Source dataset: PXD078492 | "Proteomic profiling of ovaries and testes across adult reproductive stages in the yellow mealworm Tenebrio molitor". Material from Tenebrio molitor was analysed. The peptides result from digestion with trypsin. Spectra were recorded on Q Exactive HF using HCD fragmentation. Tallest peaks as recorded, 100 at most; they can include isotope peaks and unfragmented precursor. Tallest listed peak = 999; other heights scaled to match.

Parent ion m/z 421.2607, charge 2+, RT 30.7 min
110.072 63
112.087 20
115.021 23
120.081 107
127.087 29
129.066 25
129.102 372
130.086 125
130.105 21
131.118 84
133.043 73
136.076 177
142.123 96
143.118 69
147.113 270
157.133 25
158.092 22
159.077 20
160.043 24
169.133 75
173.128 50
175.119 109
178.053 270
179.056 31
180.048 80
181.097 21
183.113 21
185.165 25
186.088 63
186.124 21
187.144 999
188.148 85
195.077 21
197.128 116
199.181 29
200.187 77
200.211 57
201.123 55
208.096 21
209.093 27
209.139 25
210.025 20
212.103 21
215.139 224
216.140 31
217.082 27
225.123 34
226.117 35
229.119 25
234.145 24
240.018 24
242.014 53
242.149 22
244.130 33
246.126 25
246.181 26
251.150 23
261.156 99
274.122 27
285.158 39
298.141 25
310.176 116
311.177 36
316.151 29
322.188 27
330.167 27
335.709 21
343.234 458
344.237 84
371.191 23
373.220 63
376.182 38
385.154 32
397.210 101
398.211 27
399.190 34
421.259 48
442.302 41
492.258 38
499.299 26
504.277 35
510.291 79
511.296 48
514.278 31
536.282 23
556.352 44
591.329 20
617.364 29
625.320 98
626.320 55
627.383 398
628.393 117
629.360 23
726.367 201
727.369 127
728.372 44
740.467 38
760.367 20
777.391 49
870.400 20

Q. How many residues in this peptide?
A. 8 residues in total.

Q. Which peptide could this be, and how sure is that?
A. TLANVPVK, probability 0.99

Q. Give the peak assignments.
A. 129.10 = y1-H2O | 130.09 = y1-NH3 | 130.11 = y1-H2O 13C | 147.11 = y1 | 187.14 = a2 | 188.15 = a2 13C | 197.13 = b2-H2O | 215.14 = b2 | 216.14 = b2 13C | 246.18 = y2 | 285.16 = int(ANV) | 343.23 = y3 | 344.24 = y3 13C | 421.26 = p^2 | 442.30 = y4 | 627.38 = y6 | 628.39 = y6 13C | 740.47 = y7
Looks chimeric with: ITDLSYK (2+), giving 310.18 = y2 | 330.17 = b3 | 397.21 = y3 | 510.29 = y4 | 625.32 = y5 | 726.37 = y6